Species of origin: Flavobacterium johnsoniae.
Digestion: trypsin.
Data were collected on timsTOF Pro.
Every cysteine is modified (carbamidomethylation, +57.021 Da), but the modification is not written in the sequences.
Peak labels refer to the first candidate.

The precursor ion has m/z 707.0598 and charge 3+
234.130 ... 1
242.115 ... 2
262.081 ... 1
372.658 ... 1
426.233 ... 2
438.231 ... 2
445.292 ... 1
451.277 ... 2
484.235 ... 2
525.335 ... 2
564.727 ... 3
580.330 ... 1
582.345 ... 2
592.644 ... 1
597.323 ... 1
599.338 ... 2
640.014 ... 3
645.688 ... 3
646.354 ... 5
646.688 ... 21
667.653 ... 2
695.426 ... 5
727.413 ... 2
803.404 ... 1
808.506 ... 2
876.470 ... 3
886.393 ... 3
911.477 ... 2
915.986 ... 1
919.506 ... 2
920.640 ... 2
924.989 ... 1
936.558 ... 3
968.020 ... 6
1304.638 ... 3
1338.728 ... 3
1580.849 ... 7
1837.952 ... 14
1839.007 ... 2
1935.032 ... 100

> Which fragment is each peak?
582.345 = y5 | 695.426 = y6 | 808.506 = y7 | 936.558 = y8 | 525.335 = y9++ | 1338.728 = y11 | 1580.849 = y13 | 1837.952 = y16 | 919.506 = y16++ | 1935.032 = y17 | 968.020 = y17++ | 645.688 = y17+++ | 426.233 = b5 | 242.115 = internal PSG | 597.323 = internal PSGIEI

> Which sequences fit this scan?
AIPSGIEICEIQLLHLANK
Certainty: 0.99